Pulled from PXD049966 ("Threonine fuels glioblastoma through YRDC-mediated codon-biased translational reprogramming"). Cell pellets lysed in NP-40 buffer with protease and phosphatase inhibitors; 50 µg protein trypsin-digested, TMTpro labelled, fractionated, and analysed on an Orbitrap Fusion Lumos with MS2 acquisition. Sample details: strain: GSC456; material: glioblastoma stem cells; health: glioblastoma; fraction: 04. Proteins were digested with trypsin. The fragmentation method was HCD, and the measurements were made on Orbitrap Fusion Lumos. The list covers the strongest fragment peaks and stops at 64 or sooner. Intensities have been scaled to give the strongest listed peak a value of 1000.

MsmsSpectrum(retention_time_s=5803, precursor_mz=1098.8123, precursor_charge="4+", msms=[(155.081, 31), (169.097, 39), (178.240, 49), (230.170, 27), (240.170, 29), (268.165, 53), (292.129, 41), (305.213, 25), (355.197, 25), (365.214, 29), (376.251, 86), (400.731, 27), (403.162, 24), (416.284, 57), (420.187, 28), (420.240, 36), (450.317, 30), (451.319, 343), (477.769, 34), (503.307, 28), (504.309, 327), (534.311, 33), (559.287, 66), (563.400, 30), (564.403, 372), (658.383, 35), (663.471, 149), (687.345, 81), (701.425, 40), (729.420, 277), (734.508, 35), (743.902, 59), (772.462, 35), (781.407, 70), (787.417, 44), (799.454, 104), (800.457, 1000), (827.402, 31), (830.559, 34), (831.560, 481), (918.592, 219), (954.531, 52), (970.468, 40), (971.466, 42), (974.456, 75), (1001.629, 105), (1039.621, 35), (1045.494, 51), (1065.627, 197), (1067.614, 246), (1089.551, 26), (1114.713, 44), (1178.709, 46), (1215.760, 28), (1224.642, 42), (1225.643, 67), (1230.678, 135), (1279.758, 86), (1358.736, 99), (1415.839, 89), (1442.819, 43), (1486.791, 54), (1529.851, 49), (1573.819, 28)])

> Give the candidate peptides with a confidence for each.
(+304.21)-AQPGAAPGIYQQSAEASSSQGTAANSQSYTIM(+15.99)SPAVLK(+304.21)
Chance of being right: 99%
Close rivals: none in contention

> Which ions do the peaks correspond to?
internal-PG at 155.081, internal-AP at 169.097, internal-PGI at 268.165, internal-YQ at 292.129, whole tag at 305.213, internal-SPAV at 355.197, b1 at 376.251, internal-M(+15.99)SPA at 403.162, y5^2+ at 416.284, internal-YQQ at 420.187, y1 at 451.319, b2 at 504.309, internal-PGIYQ at 559.287, y2 at 564.403, b4 at 658.383, y3 at 663.471, internal-PGIYQQ at 687.345, a5 at 701.425, b5 at 729.420, y4 at 734.508, a6 at 772.462, b6 at 800.457, y5 at 831.560, y6 at 918.592, b8 at 954.531, y7-64 at 1001.629, a9 at 1039.621, y7 at 1065.627, b9 at 1067.614, y8-64 at 1114.713, y8 at 1178.709, y9-64 at 1215.760, b10 at 1230.678, y9 at 1279.758, b11 at 1358.736, y10 at 1442.819, b12 at 1486.791, y11 at 1529.851, b13 at 1573.819

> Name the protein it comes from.
RNA-binding protein 10 (RBM10, P98175), residues 499 to 536.

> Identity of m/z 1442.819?
The peak at m/z 1442.819 is the ion y10, which here means the last 10 residues (YTIMSPAVLK), charge 1+.